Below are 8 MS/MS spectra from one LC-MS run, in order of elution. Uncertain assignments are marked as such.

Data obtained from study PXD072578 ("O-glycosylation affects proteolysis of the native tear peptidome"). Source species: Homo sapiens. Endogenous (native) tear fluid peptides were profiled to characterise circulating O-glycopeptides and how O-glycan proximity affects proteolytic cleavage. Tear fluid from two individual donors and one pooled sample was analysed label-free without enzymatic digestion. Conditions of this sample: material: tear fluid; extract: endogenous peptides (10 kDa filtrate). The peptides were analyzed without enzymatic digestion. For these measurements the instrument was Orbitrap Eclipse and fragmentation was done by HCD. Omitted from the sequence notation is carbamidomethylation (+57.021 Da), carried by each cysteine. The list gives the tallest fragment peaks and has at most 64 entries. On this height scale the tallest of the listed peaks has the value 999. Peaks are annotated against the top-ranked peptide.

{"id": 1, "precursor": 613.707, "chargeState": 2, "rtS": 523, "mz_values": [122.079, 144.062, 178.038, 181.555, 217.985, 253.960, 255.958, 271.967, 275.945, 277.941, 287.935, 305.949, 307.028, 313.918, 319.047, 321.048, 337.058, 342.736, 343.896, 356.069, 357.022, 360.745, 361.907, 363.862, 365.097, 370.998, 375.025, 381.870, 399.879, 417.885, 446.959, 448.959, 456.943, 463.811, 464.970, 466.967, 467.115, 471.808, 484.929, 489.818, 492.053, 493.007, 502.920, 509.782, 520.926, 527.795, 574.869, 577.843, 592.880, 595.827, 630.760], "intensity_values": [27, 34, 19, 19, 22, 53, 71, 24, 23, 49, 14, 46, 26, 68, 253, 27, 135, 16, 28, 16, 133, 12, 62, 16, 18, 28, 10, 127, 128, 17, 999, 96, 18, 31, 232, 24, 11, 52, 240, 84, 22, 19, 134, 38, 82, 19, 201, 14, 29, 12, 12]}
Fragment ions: -
What it could be: not identified
Observed mass: 1225.399 Da

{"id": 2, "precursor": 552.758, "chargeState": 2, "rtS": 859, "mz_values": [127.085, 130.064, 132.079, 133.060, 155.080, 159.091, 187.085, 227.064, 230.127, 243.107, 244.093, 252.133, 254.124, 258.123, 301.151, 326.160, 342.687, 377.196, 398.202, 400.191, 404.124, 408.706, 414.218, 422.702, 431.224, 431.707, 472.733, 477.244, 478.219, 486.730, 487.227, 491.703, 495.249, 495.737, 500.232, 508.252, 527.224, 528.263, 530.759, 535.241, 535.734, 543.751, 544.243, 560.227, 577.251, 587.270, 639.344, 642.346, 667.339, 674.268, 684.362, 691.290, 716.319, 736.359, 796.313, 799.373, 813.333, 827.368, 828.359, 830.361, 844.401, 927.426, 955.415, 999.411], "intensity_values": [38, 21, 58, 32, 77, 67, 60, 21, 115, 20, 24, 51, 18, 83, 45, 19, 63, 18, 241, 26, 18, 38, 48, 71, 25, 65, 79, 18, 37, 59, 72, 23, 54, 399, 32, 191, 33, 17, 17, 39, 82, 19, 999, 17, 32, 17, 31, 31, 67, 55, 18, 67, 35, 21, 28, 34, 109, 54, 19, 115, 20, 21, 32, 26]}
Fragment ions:
* 133.060 = y1
* 159.091 = imm(W)
* 230.127 = a2
* 243.107 = y2-H2O
* 244.093 = y2-NH3
* 258.123 = b2
* 342.687 = b5^2+
* 404.124 = y3-NH3
* 414.218 = b3
* 422.702 = b6^2+
* 478.219 = b7-NH3^2+
* 486.730 = b7^2+
* 487.227 = b7^2+ isotope
* 528.263 = b4
* 543.751 = precursor-H2O^2+
* 544.243 = precursor-NH3^2+
* 560.227 = y4-NH3
* 577.251 = y4
* 667.339 = b5-NH3
* 674.268 = y5-NH3
* 684.362 = b5
* 691.290 = y5
* 827.368 = b6-NH3
* 830.361 = y6-NH3
* 844.401 = b6
* 955.415 = b7-NH3
What it could be: {"AWRNRCQN": 0.95}
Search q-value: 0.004; Observed mass: 1103.501 Da

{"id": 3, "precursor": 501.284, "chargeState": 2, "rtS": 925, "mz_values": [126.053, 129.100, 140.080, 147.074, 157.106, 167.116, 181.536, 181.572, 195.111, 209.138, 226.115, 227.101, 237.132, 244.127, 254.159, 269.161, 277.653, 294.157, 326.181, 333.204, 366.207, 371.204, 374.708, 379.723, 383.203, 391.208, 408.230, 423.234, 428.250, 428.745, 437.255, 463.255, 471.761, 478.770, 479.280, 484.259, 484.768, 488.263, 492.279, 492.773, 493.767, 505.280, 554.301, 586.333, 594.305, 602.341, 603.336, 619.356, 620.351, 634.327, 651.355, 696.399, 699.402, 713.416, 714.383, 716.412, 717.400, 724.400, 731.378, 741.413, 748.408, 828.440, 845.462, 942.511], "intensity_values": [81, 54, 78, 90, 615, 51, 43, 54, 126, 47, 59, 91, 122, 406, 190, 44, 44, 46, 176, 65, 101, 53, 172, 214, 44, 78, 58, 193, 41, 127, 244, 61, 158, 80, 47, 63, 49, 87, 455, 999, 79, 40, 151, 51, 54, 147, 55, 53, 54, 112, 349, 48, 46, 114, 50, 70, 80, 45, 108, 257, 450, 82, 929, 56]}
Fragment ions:
* 147.074 = y1
* 167.116 = int(PP-CO)
* 195.111 = int(PP)
* 227.101 = y2-NH3
* 237.132 = b2-NH3
* 244.127 = y2
* 254.159 = b2
* 277.653 = y5^2+
* 326.181 = y6^2+
* 333.204 = b3-H2O
* 374.708 = y7^2+
* 379.723 = b7^2+
* 383.203 = y3-NH3
* 423.234 = y8^2+
* 428.250 = b8^2+
* 492.279 = precursor-H2O^2+
* 492.773 = precursor-NH3^2+
* 554.301 = y5
* 602.341 = b6
* 634.327 = y6-NH3
* 651.355 = y6
* 731.378 = y7-NH3
* 741.413 = b7-NH3
* 748.408 = y7
* 828.440 = y8-NH3
* 845.462 = y8
What it could be: {"RPPPPGRPQ": 0.98}
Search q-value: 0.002; Observed mass: 1000.553 Da

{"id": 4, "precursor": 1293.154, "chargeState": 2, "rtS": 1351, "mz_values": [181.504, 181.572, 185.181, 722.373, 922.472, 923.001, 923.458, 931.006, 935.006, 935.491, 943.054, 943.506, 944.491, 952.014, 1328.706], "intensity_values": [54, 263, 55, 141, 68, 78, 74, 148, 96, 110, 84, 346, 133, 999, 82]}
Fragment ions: -
What it could be: unassigned
Observed mass: 2584.293 Da

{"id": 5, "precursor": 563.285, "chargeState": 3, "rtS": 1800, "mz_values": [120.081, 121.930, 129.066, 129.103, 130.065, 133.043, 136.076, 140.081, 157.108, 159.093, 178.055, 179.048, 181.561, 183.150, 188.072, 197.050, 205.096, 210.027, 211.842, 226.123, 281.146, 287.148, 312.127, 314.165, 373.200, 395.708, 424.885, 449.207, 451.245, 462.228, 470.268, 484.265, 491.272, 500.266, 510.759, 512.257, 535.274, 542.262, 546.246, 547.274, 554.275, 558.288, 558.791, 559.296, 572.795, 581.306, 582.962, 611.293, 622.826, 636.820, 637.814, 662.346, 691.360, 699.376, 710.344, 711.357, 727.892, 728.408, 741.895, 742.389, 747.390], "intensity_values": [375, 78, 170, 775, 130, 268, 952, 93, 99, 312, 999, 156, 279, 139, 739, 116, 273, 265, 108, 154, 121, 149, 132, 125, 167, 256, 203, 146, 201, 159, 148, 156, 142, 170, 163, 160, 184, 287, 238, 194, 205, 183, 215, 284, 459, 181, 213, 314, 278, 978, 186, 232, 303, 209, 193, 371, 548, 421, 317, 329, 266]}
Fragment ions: -
What it could be: unassigned
Observed mass: 1686.833 Da

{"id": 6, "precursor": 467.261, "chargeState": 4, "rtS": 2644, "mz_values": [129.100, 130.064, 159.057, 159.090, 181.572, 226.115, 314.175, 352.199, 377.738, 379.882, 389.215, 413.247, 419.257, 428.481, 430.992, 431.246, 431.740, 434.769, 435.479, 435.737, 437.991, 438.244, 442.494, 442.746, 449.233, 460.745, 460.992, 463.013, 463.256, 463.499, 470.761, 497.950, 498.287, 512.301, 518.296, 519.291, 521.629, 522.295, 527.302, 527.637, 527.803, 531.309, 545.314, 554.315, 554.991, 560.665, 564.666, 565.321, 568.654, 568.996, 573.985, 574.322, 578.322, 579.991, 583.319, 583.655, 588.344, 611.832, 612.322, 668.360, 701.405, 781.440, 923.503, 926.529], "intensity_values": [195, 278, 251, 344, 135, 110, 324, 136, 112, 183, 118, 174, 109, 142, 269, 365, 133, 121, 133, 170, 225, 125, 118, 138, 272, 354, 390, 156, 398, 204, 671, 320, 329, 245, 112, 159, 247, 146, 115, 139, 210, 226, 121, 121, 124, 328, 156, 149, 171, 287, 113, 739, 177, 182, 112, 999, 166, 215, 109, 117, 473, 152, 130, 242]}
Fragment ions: -
What it could be: not identified
Observed mass: 1865.015 Da

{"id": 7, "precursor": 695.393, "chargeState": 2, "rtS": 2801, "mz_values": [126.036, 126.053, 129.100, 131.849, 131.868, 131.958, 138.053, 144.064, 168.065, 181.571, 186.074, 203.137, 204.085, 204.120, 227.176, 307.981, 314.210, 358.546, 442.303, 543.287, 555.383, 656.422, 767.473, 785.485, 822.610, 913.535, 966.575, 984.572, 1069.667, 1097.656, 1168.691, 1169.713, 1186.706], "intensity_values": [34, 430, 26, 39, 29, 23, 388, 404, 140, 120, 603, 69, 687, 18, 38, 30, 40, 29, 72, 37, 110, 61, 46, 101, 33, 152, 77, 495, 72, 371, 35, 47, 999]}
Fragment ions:
* 227.176 = b2
* 314.210 = b3
* 442.303 = b4
* 555.383 = b5
* 656.422 = b6
* 767.473 = b7-H2O
* 785.485 = b7
What it could be: {"LLSKLTEDKETL": 0.55}
Observed mass: 1388.771 Da

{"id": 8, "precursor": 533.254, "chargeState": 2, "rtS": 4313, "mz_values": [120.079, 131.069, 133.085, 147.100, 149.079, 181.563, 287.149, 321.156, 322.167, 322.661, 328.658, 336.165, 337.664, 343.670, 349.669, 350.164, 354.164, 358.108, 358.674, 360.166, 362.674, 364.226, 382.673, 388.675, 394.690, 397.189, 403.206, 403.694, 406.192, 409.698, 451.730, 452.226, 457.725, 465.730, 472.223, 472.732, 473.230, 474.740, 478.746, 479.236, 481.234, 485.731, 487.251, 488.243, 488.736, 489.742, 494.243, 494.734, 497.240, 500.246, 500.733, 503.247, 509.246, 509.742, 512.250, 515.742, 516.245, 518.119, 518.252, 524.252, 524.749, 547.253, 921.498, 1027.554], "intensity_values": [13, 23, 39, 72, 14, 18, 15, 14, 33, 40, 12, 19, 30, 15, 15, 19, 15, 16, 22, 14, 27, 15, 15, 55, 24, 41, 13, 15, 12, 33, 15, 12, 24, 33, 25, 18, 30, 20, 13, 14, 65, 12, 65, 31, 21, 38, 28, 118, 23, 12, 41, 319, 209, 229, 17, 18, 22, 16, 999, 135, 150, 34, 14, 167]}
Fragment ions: -
What it could be: unidentified
Observed mass: 1064.493 Da